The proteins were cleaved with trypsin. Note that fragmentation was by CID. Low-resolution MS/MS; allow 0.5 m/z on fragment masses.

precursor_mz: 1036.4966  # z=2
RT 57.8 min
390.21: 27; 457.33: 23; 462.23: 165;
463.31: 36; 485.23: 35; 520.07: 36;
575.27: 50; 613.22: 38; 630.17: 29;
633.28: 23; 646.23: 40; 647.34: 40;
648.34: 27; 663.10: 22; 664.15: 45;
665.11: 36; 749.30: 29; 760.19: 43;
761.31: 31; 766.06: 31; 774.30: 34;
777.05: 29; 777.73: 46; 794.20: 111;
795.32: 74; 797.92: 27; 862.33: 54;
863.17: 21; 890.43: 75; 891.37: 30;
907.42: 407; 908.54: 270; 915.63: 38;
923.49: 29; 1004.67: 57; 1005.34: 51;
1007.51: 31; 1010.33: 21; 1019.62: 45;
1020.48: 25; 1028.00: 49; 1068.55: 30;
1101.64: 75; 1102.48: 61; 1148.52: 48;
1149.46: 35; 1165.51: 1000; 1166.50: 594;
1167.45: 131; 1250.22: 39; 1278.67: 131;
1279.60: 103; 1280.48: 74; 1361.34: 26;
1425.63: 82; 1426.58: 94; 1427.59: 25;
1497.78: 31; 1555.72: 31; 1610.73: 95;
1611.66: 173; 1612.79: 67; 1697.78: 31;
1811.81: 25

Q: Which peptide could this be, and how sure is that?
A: IEFEQFLPM(ox)M(ox)QAISNNK
Posterior probability: 99%

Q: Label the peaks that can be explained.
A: 462.23 (y4), 575.27 (y5), 646.23 (y6), 774.30 (y7), 1068.55 (y9), 1165.51 (y10), 1278.67 (y11), 1425.63 (y12), 390.21 (b3), 794.20 (b6), 907.42 (b7), 1426.58 (b11), 1497.78 (b12), 1610.73 (b13), 1697.78 (b14), 1148.52 (y10-NH3), 630.17 (b5-NH3), 890.43 (b7-NH3), 463.31 (y4 isotope), 795.32 (b6 isotope), 891.37 (b7-NH3 isotope), 908.54 (b7 isotope), 1149.46 (y10-NH3 isotope), 1166.50 (y10 isotope), 1279.60 (y11 isotope), 1427.59 (b11 isotope)

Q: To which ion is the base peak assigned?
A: m/z: 1165.51 | Ion: y10 | Description: the last 10 residues (PMMQAISNNK), charge 1+

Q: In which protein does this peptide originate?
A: Myosin light chain 1/3, skeletal muscle isoform (Myl1, P05977), residues 102 to 118.